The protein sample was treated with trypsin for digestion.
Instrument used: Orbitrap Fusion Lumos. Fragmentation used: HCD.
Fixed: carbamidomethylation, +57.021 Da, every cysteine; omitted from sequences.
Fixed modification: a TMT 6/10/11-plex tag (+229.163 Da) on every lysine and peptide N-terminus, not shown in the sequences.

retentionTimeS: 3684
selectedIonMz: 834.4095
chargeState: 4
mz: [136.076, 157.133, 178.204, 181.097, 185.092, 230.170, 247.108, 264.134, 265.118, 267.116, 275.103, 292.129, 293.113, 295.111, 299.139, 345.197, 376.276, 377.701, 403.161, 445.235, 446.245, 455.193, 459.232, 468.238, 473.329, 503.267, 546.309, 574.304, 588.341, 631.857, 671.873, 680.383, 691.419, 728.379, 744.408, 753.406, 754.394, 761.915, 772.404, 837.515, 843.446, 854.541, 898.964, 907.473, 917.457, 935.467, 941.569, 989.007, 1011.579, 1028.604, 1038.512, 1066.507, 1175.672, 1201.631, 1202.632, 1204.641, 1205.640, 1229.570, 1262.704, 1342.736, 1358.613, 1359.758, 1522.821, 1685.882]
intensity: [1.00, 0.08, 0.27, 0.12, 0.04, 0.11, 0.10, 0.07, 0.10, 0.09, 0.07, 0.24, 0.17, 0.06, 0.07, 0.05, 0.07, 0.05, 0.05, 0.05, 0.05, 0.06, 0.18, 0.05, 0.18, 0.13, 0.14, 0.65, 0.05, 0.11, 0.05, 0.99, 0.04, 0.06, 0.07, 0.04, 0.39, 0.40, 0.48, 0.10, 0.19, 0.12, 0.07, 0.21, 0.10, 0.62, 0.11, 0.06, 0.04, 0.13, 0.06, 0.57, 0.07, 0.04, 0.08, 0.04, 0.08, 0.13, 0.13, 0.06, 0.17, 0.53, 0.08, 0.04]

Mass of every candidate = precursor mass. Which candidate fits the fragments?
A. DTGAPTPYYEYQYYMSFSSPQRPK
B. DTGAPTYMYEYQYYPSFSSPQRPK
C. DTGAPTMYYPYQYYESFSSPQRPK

Answer B: DTGAPTYMYEYQYYPSFSSPQRPK.

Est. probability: 99%
Annotation:
136.076,immonium Y
680.383,y10^2
574.304,b4
935.467,b7
1066.507,b8
1359.758,y10
772.404,b6
761.915,y11^2
754.394,b6-H2O
292.129,internal YQ
907.473,y13^2
843.446,y12^2
473.329,y2
1358.613,b10
293.113,internal YE
546.309,a4
1262.704,y9
503.267,b3
1028.604,y7
1229.570,b9
854.541,y5
631.857,y9^2
941.569,y6
230.170,tag ion
837.515,y5-NH3
247.108,internal TY-H2O
265.118,internal TY
917.457,b7-H2O
267.116,internal YM-CO
1522.821,y11
264.134,internal YQ-CO
898.964,y13-NH3^2
744.408,a6
376.276,y1
275.103,internal YE-H2O
1175.672,y8
455.193,internal YQY
1342.736,y10-NH3
1038.512,a8
989.007,y14^2
295.111,internal YM
345.197,b1
671.873,y10-NH3^2
446.245,b2
588.341,y8^2
753.406,y11-NH3^2
185.092,internal PS
1685.882,y12
1011.579,y7-NH3